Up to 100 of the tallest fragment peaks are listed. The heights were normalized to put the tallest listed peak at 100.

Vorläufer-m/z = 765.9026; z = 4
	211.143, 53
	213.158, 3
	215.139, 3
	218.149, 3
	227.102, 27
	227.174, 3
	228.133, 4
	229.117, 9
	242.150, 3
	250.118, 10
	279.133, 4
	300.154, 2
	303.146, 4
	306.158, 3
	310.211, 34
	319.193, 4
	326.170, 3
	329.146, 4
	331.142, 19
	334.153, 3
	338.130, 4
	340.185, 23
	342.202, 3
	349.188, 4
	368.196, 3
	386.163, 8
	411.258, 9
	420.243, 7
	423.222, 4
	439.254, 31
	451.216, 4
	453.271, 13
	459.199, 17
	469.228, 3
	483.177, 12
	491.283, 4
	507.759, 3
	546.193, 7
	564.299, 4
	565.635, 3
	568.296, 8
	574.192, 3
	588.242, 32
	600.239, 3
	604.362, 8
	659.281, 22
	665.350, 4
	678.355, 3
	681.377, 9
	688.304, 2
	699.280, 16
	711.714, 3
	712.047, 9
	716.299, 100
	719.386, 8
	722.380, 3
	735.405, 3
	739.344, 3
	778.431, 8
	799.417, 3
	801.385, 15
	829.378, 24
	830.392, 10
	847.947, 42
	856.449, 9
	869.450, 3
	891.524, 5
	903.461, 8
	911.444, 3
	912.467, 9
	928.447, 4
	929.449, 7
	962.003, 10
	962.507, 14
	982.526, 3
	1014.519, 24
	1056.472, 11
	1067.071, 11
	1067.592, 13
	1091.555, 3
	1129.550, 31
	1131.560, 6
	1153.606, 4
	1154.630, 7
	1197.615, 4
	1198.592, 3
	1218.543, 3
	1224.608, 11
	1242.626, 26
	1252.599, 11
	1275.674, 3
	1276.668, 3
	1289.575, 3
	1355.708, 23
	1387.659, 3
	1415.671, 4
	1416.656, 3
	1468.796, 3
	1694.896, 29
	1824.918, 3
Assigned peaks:
y2	218.15
y3	319.19
y4	420.24
y5	491.28
y6	604.36
y7	719.39
y8	856.45
y10	1014.52
y10++	507.76
y11	1129.55
y12	1242.63
y13	1355.71
y13++	678.36
y14	1468.80
y15++	799.42
y16	1694.90
y16++	847.95
y16+++	565.64
y17++	912.47
y18++	962.00
y20++	1067.07
y20+++	711.71
b2	331.14
b3	459.20
b4	588.24
b5	659.28
b6	716.30
b7	829.38
b8	928.45
y12-H2O	1224.61
y17-H2O++	903.46
b6-NH3	699.28
a2	303.15
a6	688.30
a7	801.39
int(PI)	211.14
int(LV)	213.16
int(EP)	227.10
int(IL)	227.17
int(VE)	229.12
int(AGL)	242.15
int(DLA)	300.15
int(LVP)	310.21
int(VEP)	326.17
int(QEA)	329.15
int(PEI)	340.19
int(IVE)	342.20
int(QEAG)	386.16
int(PIVE)	439.25
int(PEIL)	453.27
int(EPEI)	469.23
int(PIVEPE)	665.35
int(PEILID)	681.38
y18++ isotope	962.51
Match: (cam)-IC(cam)QEAGLVPIVEPEILIDGTHDLATTAK (confidence 0.90)
PTMs: carbamidomethylation on the N-terminus and carbamidomethylation on C2
Chemical formula: C134H222N34O45S
Mass error: -1.2 ppm
Matched intensity: 77%
Backbone bonds with an ion: 23 of 27
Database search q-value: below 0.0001

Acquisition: The origin of the sample is Phaeodactylum tricornutum. The study follows the in vivo localisation of fluorescently tagged iron starvation induced proteins in the diatom Phaeodactylum tricornutum under different iron sources and iron status. A global proteomic analysis compared iron-deficient cells with iron-deficient cells exposed to the siderophore-analogue gallium-desferrichrome (Ga(III)-DFCH) to identify cellular responses to siderophores. Conditions of this sample: material: cells. The peptides come from proteins digested with trypsin. Mass spectrometer: Q Exactive Plus.